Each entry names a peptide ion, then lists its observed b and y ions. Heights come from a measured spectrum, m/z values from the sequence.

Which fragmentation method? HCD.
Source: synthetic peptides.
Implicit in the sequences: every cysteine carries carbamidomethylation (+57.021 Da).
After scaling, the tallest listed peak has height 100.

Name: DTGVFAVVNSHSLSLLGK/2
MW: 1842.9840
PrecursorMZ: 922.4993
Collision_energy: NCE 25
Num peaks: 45
147.113 8 y_1+
204.134 57 y_2+
217.082 6 b_2+
274.103 37 b_3+
317.218 39 y_3+
373.172 61 b_4+
430.302 14 y_4+
517.334 24 y_5+
520.240 31 b_5+
528.296 2 y_10++
564.278 3 b_11++
577.830 4 y_11++
591.277 71 b_6+
627.364 10 y_12++
630.419 9 y_6+
662.883 22 y_13++
664.336 2 b_13++
690.346 67 b_7+
707.852 5 b_14++
717.451 22 y_7+
736.417 76 y_14++
764.394 4 b_15++
785.951 10 y_15++
789.414 23 b_8+
814.462 25 y_16++
820.936 5 b_16++
849.446 2 b_17++
854.509 21 y_8+
864.986 26 y_17++
903.457 5 b_9+
941.541 31 y_9+
990.489 6 b_10+
1055.584 75 y_10+
1127.548 7 b_11+
1154.653 100 y_11+
1214.580 5 b_12+
1253.721 53 y_12+
1324.758 41 y_13+
1327.664 10 b_13+
1414.696 7 b_14+
1471.827 46 y_14+
1527.780 12 b_15+
1627.917 2 y_16+
1640.864 20 b_16+
1697.886 4 b_17+

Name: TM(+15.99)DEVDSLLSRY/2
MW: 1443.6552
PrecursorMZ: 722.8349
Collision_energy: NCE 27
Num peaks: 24
182.081 2 y_1+
249.090 69 b_2+
338.182 10 y_2+
364.117 28 b_3+
425.214 47 y_3+
493.160 45 b_4+
538.298 42 y_4+
541.280 1 y_9++
592.228 17 b_5+
632.298 17 b_11++
651.382 18 y_5+
672.311 8 y_11++
707.255 10 b_6+
738.414 45 y_6+
794.287 3 b_7+
853.441 100 y_7+
907.371 5 b_8+
952.510 52 y_8+
1020.455 3 b_9+
1081.552 23 y_9+
1107.487 1 b_10+
1196.579 96 y_10+
1263.589 1 b_11+
1343.615 2 y_11+

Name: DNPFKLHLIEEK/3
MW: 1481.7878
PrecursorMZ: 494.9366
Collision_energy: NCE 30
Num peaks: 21
147.113 13 y_1+
230.077 28 b_2+
276.155 13 y_2+
316.187 1 y_5++
327.130 1 b_3+
384.716 5 y_6++
405.198 8 y_3+
426.722 4 b_7++
441.258 7 y_7++
483.264 3 b_8++
505.306 13 y_8++
518.282 15 y_4+
578.840 21 y_9++
627.366 100 y_10++
631.366 17 y_5+
715.377 1 b_6+
768.425 15 y_6+
852.436 3 b_7+
881.509 15 y_7+
1009.604 10 y_8+
1156.672 3 y_9+

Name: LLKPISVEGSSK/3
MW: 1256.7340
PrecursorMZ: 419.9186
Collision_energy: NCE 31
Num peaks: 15
147.113 85 y_1+
227.175 21 b_2+
234.145 39 y_2+
321.177 19 y_3+
355.270 8 b_3+
378.198 67 y_4+
452.243 27 y_9++
507.241 100 y_5+
516.290 40 y_10++
565.407 9 b_5+
606.309 37 y_6+
652.439 37 b_6+
693.341 47 y_7+
806.425 12 y_8+
903.478 62 y_9+

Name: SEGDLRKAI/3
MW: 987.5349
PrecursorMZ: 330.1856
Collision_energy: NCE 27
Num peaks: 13
132.102 36 y_1+
203.139 15 y_2+
217.082 33 b_2+
244.171 13 y_4++
274.103 3 b_3+
300.713 99 y_5++
358.227 14 y_6++
386.737 100 y_7++
451.259 14 y_8++
487.335 53 y_4+
600.419 23 y_5+
715.446 7 y_6+
772.468 7 y_7+

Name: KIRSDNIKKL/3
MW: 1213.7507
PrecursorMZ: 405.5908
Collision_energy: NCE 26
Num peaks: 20
132.102 33 y_1+
242.186 4 b_2+
243.163 6 b_4++
251.192 4 y_4++
260.197 33 y_2+
300.677 15 b_5++
308.213 13 y_5++
357.698 5 b_6++
388.292 17 y_3+
414.240 11 b_7++
478.288 59 b_8++
487.293 26 y_8++
501.376 4 y_4+
542.335 27 b_9++
543.835 100 y_9++
600.346 11 b_5+
615.419 8 y_5+
714.389 15 b_6+
827.473 45 b_7+
955.568 14 b_8+

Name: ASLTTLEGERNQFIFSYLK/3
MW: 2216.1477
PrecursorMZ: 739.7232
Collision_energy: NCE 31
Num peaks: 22
147.113 31 y_1+
159.076 28 b_2+
260.197 25 y_2+
272.160 8 b_3+
373.208 20 b_4+
423.260 12 y_3+
474.256 9 b_5+
510.292 17 y_4+
587.340 7 b_6+
650.828 4 b_12++
657.361 26 y_5+
658.362 16 y_10++
722.883 7 y_11++
751.394 65 y_12++
770.445 12 y_6+
815.915 76 y_13++
872.457 67 y_14++
917.513 9 y_7+
922.981 96 y_15++
973.505 100 y_16++
1030.047 20 y_17++
1073.563 7 y_18++

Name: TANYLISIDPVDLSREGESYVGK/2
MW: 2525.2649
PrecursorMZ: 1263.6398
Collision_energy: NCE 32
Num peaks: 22
147.113 6 y_1+
173.092 9 b_2+
204.134 14 y_2+
287.135 28 b_3+
303.203 12 y_3+
450.198 44 b_4+
553.298 7 y_5+
563.282 47 b_5+
676.366 16 b_6+
763.398 7 b_7+
768.389 18 y_14++
982.502 7 y_18++
991.509 7 b_9+
1111.538 6 y_10+
1120.576 6 y_20++
1224.622 27 y_11+
1339.649 8 y_12+
1535.770 100 y_14+
1650.797 31 y_15+
1763.881 6 y_16+
1850.913 33 y_17+
1963.997 15 y_18+

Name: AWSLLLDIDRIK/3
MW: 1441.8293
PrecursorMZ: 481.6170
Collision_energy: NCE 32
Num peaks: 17
147.113 20 y_1+
208.653 5 y_3++
258.124 32 b_2+
260.197 7 y_2+
322.708 7 y_5++
345.156 5 b_3+
380.222 5 y_6++
416.298 12 y_3+
436.764 12 y_7++
493.306 25 y_8++
531.325 16 y_4+
549.848 9 y_9++
593.364 38 y_10++
644.409 37 y_5+
759.436 100 y_6+
872.520 56 y_7+
985.604 28 y_8+

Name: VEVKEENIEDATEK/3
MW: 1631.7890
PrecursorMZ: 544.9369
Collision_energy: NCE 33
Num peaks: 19
147.113 47 y_1+
229.118 59 b_2+
276.155 24 y_2+
328.187 6 b_3+
377.203 23 y_3+
414.709 11 b_7++
448.240 34 y_4+
563.267 64 y_5+
653.312 46 y_11++
679.328 6 b_12++
692.310 100 y_6+
702.846 48 y_12++
714.367 20 b_6+
767.368 25 y_13++
805.394 21 y_7+
828.410 47 b_7+
919.437 9 y_8+
1048.479 10 y_9+
1177.522 21 y_10+

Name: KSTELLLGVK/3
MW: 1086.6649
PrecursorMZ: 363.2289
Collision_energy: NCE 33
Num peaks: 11
147.113 100 y_1+
159.095 4 b_3++
208.647 6 y_4++
216.134 6 b_2+
246.181 18 y_2+
303.203 54 y_3+
416.287 55 y_4+
446.225 16 b_4+
529.371 13 y_5+
559.309 18 b_5+
672.393 6 b_6+